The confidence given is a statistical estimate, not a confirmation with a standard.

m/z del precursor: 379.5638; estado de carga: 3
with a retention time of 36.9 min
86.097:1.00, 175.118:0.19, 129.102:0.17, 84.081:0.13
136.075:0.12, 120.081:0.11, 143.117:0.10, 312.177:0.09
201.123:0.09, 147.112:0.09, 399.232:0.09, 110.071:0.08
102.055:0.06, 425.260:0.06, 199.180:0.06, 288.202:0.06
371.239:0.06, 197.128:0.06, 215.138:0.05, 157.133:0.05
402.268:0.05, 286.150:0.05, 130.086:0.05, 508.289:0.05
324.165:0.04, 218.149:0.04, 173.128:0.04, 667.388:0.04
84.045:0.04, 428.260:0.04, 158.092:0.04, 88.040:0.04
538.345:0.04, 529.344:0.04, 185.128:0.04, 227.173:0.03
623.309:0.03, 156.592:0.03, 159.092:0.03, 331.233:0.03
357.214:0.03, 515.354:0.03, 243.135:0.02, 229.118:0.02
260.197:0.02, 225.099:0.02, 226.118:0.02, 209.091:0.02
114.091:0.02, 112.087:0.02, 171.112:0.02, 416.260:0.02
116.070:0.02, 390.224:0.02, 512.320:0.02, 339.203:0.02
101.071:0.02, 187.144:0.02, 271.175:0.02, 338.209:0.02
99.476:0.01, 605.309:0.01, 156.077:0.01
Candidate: VSVALEILHR (95%)
PTMs: none | Precursor mass error: -1.6 ppm | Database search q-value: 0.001 | Protein match: DUF2428 domain-containing protein (PHATRDRAFT_49134, B7G9L3) | Residues: 1575-1584 | Taxon: Phaeodactylum tricornutum | Specificity: one end was not made by the enzyme
Identified fragments:
86.097:1.00 = L/I immonium, 175.118:0.19 = y1, 129.102:0.17 = n/a, 84.081:0.13 = n/a
136.075:0.12 = n/a, 120.081:0.11 = n/a, 143.117:0.10 = internal-VA-CO, 312.177:0.09 = y2
201.123:0.09 = n/a, 147.112:0.09 = n/a, 399.232:0.09 = n/a, 110.071:0.08 = H immonium
102.055:0.06 = E immonium, 425.260:0.06 = y3, 199.180:0.06 = internal-IL-CO, 288.202:0.06 = n/a
371.239:0.06 = n/a, 197.128:0.06 = n/a, 215.138:0.05 = internal-LE-CO, 157.133:0.05 = internal-AL-CO
402.268:0.05 = n/a, 286.150:0.05 = n/a, 130.086:0.05 = n/a, 508.289:0.05 = n/a
324.165:0.04 = n/a, 218.149:0.04 = n/a, 173.128:0.04 = n/a, 667.388:0.04 = y5
84.045:0.04 = E-H2O immonium, 428.260:0.04 = n/a, 158.092:0.04 = y1-NH3, 88.040:0.04 = n/a
538.345:0.04 = y4, 529.344:0.04 = n/a, 185.128:0.04 = internal-AL, 227.173:0.03 = internal-IL
623.309:0.03 = n/a, 156.592:0.03 = y2++, 159.092:0.03 = n/a, 331.233:0.03 = n/a
357.214:0.03 = b4, 515.354:0.03 = n/a, 243.135:0.02 = internal-LE, 229.118:0.02 = n/a
260.197:0.02 = n/a, 225.099:0.02 = n/a, 226.118:0.02 = n/a, 209.091:0.02 = n/a
114.091:0.02 = n/a, 112.087:0.02 = R-NH3 immonium, 171.112:0.02 = internal-VA, 416.260:0.02 = n/a
116.070:0.02 = n/a, 390.224:0.02 = n/a, 512.320:0.02 = n/a, 339.203:0.02 = b4-H2O
101.071:0.02 = n/a, 187.144:0.02 = n/a, 271.175:0.02 = n/a, 338.209:0.02 = n/a
99.476:0.01 = n/a, 605.309:0.01 = n/a, 156.077:0.01 = n/a

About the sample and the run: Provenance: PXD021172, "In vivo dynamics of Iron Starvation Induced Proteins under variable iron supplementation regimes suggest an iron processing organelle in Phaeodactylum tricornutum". The sample originates from Phaeodactylum tricornutum. Conditions of this sample: material: cells. The digestion used trypsin. Instrument | Q Exactive Plus.